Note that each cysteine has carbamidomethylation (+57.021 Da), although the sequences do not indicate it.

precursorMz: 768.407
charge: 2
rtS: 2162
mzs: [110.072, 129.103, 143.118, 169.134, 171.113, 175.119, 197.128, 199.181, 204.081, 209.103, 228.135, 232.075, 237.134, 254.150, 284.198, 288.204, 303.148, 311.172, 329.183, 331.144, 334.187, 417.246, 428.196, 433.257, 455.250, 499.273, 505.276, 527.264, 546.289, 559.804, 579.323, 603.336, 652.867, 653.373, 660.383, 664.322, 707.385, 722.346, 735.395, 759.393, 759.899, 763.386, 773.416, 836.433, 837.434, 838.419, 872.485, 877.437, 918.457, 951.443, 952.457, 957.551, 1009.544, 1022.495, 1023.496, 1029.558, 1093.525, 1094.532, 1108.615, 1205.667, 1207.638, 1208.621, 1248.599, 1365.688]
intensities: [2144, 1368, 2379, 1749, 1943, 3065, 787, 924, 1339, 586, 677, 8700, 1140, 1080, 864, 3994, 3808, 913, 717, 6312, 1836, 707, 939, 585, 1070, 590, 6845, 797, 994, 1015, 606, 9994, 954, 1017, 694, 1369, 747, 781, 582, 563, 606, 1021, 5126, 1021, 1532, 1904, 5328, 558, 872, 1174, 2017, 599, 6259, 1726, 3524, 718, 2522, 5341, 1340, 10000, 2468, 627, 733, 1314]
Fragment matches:
110.072: H immonium
169.134: int. VP-CO
175.119: y1
197.128: int. VP
204.081: a2
228.135: int. NI
232.075: b2
237.134: int. VH
254.150: int. GVP
288.204: y2
303.148: a3
331.144: b3
334.187: int. PVH
417.246: y3
428.196: b4
433.257: int. VPVH
499.273: a5
505.276: y8(2+)
527.264: b5
546.289: y4
603.336: y10(2+)
652.867: y11(2+)
653.373: y11(2+) M+1
660.383: int. PVHVNI
664.322: b6
735.395: a7
759.393: precursor-H2O(2+)
759.899: precursor-H2O(2+) M+1
763.386: b7
773.416: y6
872.485: y7
877.437: b8
1009.544: y8
1108.615: y9
1205.667: y10
1248.599: b11
Suggested sequence: (+43.01)-MGVPVHVNIEEIR
Estimated probability: 85%
Modified residues: carbamylation on the N-terminus; Formula: C66H110N20O20S; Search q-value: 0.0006; Order not shown by the fragments: M1-G2

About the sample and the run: Taxonomy: Burkholderia sp. H5.7(2011). Cell pellets lysed in SDS buffer with freeze-thaw and bead beating; SDS-PAGE lanes cut into four sections, in-gel trypsin digestion; nanoLC C18 60 min gradient, Q Exactive HF data-dependent MS/MS; three technical replicates. Sample conditions: strain: SRS-46; genome: SAMN08567954; material: cells; treatment: untreated (no uranium); dose: 0 µM uranium; time: 1 day; medium: 4 M medium with 0.04% yeast extract. Peptides were generated by digestion with trypsin.